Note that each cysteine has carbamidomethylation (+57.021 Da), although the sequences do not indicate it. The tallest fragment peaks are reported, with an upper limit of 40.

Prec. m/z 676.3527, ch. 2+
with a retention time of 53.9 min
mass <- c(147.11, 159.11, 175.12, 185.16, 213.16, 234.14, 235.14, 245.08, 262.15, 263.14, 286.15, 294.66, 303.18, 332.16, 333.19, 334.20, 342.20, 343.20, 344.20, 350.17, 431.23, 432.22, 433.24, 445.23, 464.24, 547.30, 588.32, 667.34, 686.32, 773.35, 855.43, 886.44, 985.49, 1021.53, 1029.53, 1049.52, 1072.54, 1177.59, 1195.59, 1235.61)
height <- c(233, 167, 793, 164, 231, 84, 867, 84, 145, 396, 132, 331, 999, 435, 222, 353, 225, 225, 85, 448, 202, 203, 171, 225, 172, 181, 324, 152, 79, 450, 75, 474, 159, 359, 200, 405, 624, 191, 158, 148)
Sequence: VYSVLSDREQR - very high, 99%
Modified residues: none; Elemental formula: C57H94N18O20; From protein: DnaJ homolog subfamily C member 9 (DNAJC9, Q8WXX5); Location: 65-75
Explained peaks: 175.12 = y1 | 185.16 = VL-CO internal | 213.16 = VL internal | 235.14 = a2 | 263.14 = b2 | 286.15 = y2-NH3 | 303.18 = y2 | 332.16 = b3-H2O | 350.17 = b3 | 431.23 = b4-H2O | 432.22 = y3 | 588.32 = y4 | 667.34 = prec-H2O²⁺ | 686.32 = y5-NH3 | 773.35 = y6-NH3 | 886.44 = y7-NH3 | 985.49 = y8-NH3 | 1021.53 = a9 | 1049.52 = b9 | 1072.54 = y9-NH3 | 1177.59 = b10 | 1235.61 = y10-NH3

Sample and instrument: Sampled organism(s): Homo sapiens. Experimental condition: material: primary meningeal cells; extract: tryptic digest, total proteome. Proteins were subjected to digestion with trypsin. Data were collected on Q Exactive HF.